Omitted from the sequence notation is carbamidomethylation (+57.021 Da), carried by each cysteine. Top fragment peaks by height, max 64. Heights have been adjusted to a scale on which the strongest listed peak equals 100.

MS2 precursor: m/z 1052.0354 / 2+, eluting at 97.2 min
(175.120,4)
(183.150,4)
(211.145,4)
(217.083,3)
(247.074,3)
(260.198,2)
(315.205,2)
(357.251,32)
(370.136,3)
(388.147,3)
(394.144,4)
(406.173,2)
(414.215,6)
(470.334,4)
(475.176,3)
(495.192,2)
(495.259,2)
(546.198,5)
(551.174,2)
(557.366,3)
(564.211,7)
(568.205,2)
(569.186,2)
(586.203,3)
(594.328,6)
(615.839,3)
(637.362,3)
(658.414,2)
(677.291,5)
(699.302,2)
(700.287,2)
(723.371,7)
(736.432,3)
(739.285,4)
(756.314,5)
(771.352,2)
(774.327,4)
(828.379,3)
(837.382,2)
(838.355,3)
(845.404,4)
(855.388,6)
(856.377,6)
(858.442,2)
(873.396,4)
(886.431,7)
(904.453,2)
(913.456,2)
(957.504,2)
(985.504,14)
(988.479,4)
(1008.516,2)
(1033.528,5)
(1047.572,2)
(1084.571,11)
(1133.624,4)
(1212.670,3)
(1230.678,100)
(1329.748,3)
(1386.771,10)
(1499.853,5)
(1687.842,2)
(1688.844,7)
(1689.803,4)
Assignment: SEGNSELGVPPNSVVEYVVK
Assignment confidence: near certain, 99%
Competing matches: n/a
Matched intensity: 51%
Cleavages seen: 11 of 19
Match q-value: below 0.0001
From protein: peptidylprolyl isomerase (FKBP59 homologue, Q5CCL2)
Protein positions: 215-234
Neutral mass: 2102.056 Da
Order not shown by the fragments: G3-N4, P11-V14, E16-K20
Identified fragments: 217.083 b2 | 370.136 b4-H2O | 388.147 b4 | 475.176 b5 | 495.259 int. PPNSV | 586.203 b6-H2O | 594.328 int. PPNSVV | 615.839 y11(2+) | 637.362 y5 | 699.302 b7-H2O | 700.287 b7-NH3 | 736.432 y6 | 756.314 b8-H2O | 774.327 b8 | 845.404 a9 | 855.388 b9-H2O | 856.377 b9-NH3 | 873.396 b9 | 1008.516 y19(2+) | 1133.624 y10 | 1212.670 y11-H2O | 1230.678 y11 | 1329.748 y12 | 1386.771 y13 | 1499.853 y14

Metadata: The analysed material came from Bombyx mori. Sample conditions: material: whole animal; time: pupa, day 3 post-pupation; stage: pupa. Enzymatic digestion was performed using trypsin. Fragmentation: HCD; instrument: Orbitrap Exploris 480.